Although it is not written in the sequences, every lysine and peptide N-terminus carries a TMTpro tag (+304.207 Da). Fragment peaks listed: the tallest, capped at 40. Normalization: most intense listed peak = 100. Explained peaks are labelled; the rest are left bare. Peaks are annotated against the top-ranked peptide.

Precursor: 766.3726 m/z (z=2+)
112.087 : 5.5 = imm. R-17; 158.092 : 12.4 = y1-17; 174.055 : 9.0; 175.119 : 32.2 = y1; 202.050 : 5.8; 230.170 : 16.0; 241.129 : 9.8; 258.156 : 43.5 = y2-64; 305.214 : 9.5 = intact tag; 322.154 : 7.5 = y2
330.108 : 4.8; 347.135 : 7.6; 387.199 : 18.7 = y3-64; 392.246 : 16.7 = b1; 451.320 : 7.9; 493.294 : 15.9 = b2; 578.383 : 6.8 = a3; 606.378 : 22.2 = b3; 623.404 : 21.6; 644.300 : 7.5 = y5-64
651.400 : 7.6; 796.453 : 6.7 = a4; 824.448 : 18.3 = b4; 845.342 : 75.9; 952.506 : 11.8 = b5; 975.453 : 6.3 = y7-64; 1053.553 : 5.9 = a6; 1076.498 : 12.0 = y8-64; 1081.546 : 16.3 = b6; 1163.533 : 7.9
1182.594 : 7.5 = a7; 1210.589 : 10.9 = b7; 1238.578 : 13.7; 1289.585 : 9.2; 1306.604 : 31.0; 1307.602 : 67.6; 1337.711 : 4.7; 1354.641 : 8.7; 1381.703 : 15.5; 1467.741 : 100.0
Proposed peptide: STLW(diox)QEEM(ox)R (confidence 90%)
Molecular formula: C58[13C]7H103N15[15N]2O23S | Theoretical neutral mass: 1530.7309 Da | Intensity explained: 41% | Bonds covered: 8 of 8 | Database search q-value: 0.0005 | Neutral mass: 1530.731 Da

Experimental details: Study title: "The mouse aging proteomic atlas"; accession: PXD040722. Sample source (organism): Mus musculus. Sample details: strain: C57BL/6J; genotype: wild type; mixed in run: ages 6, 15, 24 and 30 months. The digesting enzyme was trypsin. Instrument = Orbitrap Fusion Lumos.